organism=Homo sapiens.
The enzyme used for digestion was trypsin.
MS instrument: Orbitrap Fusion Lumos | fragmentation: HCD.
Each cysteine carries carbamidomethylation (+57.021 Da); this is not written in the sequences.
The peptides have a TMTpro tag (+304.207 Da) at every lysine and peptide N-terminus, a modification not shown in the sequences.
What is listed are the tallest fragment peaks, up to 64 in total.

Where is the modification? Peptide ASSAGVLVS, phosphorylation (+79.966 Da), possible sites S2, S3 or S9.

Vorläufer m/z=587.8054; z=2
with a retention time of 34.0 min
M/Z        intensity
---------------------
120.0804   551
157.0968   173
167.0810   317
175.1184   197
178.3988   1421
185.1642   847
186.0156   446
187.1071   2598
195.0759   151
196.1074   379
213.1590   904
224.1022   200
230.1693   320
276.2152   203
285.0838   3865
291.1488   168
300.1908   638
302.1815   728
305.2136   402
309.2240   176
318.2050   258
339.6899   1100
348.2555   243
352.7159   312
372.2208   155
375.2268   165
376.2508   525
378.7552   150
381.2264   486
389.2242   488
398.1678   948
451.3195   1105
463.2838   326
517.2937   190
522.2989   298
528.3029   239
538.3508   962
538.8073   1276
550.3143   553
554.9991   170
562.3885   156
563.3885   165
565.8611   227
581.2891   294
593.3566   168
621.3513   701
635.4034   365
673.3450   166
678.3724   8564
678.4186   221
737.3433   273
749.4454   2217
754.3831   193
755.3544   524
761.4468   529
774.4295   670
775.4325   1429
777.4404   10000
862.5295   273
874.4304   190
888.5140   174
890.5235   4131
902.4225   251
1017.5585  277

Take b5 at 678.3724, b6 at 777.4404 and b7 at 890.5235: this evidence fits S9 and not S3. A modification at S9 accounts for b5 at 678.3724, b6 at 777.4404 and b7 at 890.5235, whereas one at S2 does not. The location is S9: ASSAGVLVS(+79.97).

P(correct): 99%
Ions assigned: 157.0968 [GV internal]; 185.1642 [VL-CO internal]; 186.0156 [y1]; 187.1071 [y2-H3PO4]; 213.1590 [VL internal]; 285.0838 [y2]; 300.1908 [y3-H3PO4]; 305.2136 [cleaved tag]; 348.2555 [a1]; 376.2508 [b1]; 398.1678 [y3]; 463.2838 [b2]; 550.3143 [b3]; 593.3566 [a4]; 621.3513 [b4]; 678.3724 [b5]; 749.4454 [a6]; 777.4404 [b6]; 862.5295 [a7]; 890.5235 [b7]